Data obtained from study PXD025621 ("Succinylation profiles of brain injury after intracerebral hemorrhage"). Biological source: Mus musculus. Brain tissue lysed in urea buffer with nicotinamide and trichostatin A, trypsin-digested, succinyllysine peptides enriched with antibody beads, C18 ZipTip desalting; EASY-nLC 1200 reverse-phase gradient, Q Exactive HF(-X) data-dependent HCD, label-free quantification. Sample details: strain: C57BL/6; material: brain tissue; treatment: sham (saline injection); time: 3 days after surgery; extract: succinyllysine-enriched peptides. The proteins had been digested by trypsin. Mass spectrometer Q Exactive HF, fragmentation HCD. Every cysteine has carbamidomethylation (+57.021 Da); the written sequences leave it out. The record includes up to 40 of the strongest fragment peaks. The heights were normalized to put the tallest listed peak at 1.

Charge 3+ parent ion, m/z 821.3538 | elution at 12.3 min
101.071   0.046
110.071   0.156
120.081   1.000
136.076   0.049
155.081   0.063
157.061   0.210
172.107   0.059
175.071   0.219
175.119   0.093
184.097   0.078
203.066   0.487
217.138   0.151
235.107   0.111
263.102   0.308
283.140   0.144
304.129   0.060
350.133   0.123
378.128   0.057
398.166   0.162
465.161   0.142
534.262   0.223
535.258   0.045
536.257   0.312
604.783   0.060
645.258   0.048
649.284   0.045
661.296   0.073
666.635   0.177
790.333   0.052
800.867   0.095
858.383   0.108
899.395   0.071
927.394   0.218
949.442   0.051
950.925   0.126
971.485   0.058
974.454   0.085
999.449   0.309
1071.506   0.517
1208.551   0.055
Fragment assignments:
ion	m/z
F immonium	120.081
y9+	1071.506
b2+	203.066
y9++	536.257
y17++	999.449
int(DF)	263.102
y5+	534.262
a2+	175.071
int(DPGQ)	398.166
H immonium	110.071
int(PGQ)	283.140
b4+	465.161
y16++	950.925
b3+	350.133
int(DF-CO)	235.107
y14++	858.383
y13++	800.867
y1+	175.119
y8+	974.454
int(PG)	155.081
y10++	604.783
int(DFD)	378.128
y10+	1208.551
Y immonium	136.076
Q immonium	101.071
y6+	649.284
Leading candidate: SDFDPGQDTYQHPPK(succ)DSSGQR - 0.99
Modifications: succinylation on K15 | Elemental formula: C103H148N30O41 | Calculated monoisotopic mass: 2461.0418 Da | Error: -0.9 ppm | Cleavages seen: 12 of 20 | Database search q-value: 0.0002 | Precursor neutral mass: 2461.040 Da | Order taken from the database: S1-D2, G6-Q7, T9-Q11, P14-K15, S17-Q20